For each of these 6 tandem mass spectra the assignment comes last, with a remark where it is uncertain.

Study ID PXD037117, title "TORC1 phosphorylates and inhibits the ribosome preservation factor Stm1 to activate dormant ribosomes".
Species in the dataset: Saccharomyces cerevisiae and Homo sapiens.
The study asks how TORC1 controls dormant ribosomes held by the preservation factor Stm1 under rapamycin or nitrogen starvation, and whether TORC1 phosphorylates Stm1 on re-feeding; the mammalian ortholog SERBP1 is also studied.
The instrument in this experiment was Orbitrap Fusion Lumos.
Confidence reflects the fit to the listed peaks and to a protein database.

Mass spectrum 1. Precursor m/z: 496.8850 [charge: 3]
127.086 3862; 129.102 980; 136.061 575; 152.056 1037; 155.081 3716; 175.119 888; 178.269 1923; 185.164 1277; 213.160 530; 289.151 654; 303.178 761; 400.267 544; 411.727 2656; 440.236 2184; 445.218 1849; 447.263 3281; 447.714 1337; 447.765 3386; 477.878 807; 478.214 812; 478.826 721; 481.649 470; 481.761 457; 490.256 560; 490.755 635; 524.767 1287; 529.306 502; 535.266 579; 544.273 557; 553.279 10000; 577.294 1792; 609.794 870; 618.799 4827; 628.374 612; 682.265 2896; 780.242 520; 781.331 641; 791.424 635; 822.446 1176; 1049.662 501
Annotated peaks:
y1 175.119
y2 303.178
y3 440.236
y4 577.294
y4 2+ 289.151
y6 791.424
y8 2+ 490.256
y12 3+ 477.878
b2 155.081
y9-H3PO4 2+ 524.767
y10-H3PO4 2+ 553.279
y11-H3PO4 2+ 618.799
a2 127.086
y12 3+ 13C 478.214
y8 2+ 13C 490.755
Hits: {"GPMGS(+79.97)STTLHHQR": "90%", "GPMGSS(+79.97)TTLHHQR": "5%"}
The peaks do not settle the modification site.
Modifications: phosphorylation on S5

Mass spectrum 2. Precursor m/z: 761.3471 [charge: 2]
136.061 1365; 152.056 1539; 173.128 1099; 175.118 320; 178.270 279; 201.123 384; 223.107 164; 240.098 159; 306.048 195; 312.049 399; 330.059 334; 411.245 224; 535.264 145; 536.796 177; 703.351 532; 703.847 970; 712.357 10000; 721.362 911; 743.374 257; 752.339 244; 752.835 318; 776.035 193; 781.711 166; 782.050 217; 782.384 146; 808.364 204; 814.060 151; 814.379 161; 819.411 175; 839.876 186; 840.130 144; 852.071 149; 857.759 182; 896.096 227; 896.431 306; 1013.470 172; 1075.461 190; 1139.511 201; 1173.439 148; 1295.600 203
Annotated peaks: no ion series assigned
Hits: unassigned

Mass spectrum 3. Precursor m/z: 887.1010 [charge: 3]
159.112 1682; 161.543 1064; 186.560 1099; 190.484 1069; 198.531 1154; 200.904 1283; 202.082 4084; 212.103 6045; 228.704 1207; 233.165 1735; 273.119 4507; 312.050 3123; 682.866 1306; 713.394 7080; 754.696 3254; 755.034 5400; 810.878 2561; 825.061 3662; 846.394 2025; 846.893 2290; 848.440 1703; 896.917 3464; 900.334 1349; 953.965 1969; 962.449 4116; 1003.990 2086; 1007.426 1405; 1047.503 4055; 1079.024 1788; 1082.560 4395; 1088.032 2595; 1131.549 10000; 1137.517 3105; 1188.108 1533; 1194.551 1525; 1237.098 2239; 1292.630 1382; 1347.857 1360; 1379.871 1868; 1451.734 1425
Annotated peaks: no ion series assigned
Hits: unknown

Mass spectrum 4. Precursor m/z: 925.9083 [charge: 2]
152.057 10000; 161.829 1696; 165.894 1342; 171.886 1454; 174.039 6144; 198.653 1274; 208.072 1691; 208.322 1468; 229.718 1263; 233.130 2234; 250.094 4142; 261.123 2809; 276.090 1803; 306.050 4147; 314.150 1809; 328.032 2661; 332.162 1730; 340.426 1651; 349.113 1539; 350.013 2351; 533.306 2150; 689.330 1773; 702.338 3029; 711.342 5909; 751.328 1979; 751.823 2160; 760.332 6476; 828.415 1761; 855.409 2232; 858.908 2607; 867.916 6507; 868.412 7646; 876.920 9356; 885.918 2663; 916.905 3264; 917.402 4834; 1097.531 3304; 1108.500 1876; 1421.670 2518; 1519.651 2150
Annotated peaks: no ion series assigned
Hits: not identified

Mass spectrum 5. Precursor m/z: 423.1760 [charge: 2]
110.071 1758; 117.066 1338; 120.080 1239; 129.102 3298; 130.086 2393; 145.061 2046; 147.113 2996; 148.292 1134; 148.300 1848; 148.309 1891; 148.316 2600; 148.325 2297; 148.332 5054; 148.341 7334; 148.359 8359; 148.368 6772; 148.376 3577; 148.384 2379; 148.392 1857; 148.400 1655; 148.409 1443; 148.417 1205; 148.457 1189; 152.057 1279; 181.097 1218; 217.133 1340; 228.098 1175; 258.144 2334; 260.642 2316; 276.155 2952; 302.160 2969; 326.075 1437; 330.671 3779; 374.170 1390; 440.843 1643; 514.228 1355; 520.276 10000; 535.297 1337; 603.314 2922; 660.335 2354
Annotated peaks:
y1 147.113
y2 276.155
y4 520.276
y4 2+ 260.642
b2 145.061
b3 326.075
y1-H2O 129.102
y1-NH3 130.086
y2-H2O 258.144
y5-H3PO4 603.314
y5-H3PO4 2+ 302.160
y6-H3PO4 660.335
y6-H3PO4 2+ 330.671
b3-H3PO4 228.098
a2 117.066
internal PFE 374.170
imm F 120.080
Hits: {"SGT(+79.97)PFEK": "99%"}
Modifications: phosphorylation on T3

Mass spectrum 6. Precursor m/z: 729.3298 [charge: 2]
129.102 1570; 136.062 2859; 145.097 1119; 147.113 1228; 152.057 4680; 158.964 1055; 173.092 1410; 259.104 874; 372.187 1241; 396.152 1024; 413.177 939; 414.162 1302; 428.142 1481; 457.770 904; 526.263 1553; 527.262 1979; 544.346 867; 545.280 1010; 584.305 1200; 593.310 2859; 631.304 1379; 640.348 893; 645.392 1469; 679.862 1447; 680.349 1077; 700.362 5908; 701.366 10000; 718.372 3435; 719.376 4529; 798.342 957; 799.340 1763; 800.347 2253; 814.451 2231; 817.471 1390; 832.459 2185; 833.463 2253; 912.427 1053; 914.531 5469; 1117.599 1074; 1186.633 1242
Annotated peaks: no ion series assigned
Hits: none found